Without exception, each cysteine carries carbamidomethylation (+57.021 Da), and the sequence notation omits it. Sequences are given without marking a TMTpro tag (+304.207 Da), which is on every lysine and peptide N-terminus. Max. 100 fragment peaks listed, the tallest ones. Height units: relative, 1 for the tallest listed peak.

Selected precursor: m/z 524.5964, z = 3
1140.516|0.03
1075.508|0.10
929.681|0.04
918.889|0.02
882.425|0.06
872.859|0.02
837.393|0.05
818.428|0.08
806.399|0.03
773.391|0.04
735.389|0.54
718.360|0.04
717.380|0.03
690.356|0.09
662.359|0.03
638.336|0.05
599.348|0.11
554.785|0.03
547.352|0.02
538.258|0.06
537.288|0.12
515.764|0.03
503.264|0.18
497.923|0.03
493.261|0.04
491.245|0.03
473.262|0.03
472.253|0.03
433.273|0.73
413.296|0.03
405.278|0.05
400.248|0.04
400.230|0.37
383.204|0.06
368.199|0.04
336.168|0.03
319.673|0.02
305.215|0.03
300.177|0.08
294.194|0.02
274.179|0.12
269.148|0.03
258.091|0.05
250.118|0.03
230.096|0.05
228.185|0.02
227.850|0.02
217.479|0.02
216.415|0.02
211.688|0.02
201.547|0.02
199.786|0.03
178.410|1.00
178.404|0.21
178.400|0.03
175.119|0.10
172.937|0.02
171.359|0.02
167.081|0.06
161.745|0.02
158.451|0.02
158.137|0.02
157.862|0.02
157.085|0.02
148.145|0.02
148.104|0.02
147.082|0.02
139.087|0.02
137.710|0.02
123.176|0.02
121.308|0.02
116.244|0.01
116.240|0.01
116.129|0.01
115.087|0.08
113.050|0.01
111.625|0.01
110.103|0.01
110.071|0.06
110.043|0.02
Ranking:
* QPCM[Oxidation]PTHPQR 99%
Mods: oxidation on M4; Calculated monoisotopic mass: 1570.7669 Da; Bond coverage: 7 of 9; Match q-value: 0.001; Neutral mass: 1570.767 Da; Residues whose order the peaks leave open: P2-C3, P8-Q9
Assigned peaks: {"b1": 433.273, "y6": 735.389, "y3": 400.230, "prec-CH4SO^3+": 503.264, "y4": 537.288, "y9-CH4SO": 1075.508, "y1": 175.119, "b3": 690.356, "y7-CH4SO": 818.428, "imm H": 110.071, "y3-NH3": 383.204, "y7": 882.425, "y5": 638.336, "b4": 837.393, "a1": 405.278, "int PC-CO": 230.096, "int PC": 258.091, "b4-CH4SO": 773.391, "y6^2+": 368.199, "y6-NH3": 718.360, "y4^2+": 269.148, "a3": 662.359, "y6-H2O": 717.380, "int PTH": 336.168, "tag ion": 305.215, "y5^2+": 319.673}

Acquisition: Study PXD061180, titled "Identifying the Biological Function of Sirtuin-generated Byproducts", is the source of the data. Sample source (organism): Homo sapiens. Sample details: strain: HCT116; material: cell lysate; extract: soluble fraction after 48-58 °C heat gradient; multiplexed treatments: water control, O-acetyl-ADP-ribose, ADP-ribose, nicotinamide, NAD, AMP (1 mM each). The digest was prepared with trypsin. Instrument used: Orbitrap Fusion Lumos. Fragmentation used: HCD.